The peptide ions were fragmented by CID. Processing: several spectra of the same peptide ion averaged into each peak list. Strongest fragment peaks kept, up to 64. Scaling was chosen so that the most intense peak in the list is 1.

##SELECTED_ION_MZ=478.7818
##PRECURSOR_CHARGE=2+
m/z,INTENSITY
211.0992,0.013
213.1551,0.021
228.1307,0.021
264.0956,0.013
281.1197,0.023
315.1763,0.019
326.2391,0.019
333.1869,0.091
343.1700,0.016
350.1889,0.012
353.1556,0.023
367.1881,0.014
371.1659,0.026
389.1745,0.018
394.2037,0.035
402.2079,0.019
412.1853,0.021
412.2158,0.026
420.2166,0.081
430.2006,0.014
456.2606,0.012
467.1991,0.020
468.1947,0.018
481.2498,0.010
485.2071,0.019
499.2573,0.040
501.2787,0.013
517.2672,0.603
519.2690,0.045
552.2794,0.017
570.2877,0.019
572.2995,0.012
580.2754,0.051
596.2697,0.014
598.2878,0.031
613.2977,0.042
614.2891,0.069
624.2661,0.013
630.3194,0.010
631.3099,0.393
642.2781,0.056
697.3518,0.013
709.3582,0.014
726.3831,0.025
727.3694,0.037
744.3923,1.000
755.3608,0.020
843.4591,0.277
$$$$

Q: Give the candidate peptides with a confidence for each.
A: LVINPSWK (very strong, 99%)

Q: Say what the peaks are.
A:
ion	m/z
y6	744.3923
y4	517.2672
y5	631.3099
y7	843.4591
y2	333.1869
y3	420.2166
y5-NH3	614.2891
y5-H2O	613.2977
y4-H2O	499.2573
y6-NH3	727.3694
internal PSW	371.1659
internal INPS	412.2158
y6-H2O	726.3831
internal PSW-H2O	353.1556
b2	213.1551
internal IN	228.1307
y2-H2O	315.1763
internal NPSW	485.2071
b3	326.2391
y3-H2O	402.2079